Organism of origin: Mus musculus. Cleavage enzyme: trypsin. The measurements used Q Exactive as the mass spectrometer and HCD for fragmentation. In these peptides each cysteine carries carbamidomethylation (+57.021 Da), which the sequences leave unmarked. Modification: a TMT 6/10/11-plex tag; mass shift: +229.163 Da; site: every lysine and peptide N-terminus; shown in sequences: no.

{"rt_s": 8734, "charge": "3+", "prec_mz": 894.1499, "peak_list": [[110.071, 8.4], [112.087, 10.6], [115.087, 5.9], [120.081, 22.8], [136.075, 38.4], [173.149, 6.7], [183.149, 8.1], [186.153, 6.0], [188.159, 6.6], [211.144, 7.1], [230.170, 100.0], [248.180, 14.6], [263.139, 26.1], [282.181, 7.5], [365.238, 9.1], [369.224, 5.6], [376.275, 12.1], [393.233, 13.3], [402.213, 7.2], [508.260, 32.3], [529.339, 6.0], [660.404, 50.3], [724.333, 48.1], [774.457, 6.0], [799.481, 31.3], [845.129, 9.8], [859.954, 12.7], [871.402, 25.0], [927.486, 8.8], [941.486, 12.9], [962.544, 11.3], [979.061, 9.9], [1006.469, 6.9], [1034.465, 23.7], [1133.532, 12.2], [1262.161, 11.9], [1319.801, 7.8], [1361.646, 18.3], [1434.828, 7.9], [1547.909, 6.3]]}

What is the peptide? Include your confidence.
  YDTDFYVLDKYPLAVRPF, 0.99

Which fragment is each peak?
  263.139 y2
  799.481 y7
  962.544 y8
  1319.801 y9
  660.404 y9++
  1434.828 y10
  1547.909 y11
  774.457 y11++
  979.061 y14++
  393.233 b1
  508.260 b2
  724.333 b4
  871.402 b5
  1034.465 b6
  1133.532 b7
  1361.646 b9
  859.954 b10++
  941.486 b11++
  402.213 y3-NH3
  365.238 a1
  1006.469 a6
  183.149 int. PL-CO
  211.144 int. PL
  282.181 int. PLA
  112.087 imm R-NH3
  120.081 imm F
  136.075 imm Y
  230.170 intact tag